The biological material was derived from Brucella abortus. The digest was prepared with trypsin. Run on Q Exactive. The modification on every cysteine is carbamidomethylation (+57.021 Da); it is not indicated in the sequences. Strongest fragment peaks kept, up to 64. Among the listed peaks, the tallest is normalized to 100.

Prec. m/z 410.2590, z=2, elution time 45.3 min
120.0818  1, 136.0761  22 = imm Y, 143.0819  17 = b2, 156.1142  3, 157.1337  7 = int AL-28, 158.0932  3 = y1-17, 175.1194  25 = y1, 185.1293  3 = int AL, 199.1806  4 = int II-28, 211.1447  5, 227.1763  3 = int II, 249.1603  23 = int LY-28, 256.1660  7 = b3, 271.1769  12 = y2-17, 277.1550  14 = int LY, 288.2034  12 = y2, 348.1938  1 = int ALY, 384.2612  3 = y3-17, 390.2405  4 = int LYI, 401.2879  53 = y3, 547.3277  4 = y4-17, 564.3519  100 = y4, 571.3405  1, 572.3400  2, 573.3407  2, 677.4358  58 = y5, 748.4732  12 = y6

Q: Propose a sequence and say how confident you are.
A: AALYIIR (high, 99%)

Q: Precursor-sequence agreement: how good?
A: The m/z should be 410.2580 in theory, so the error is +2.5 ppm.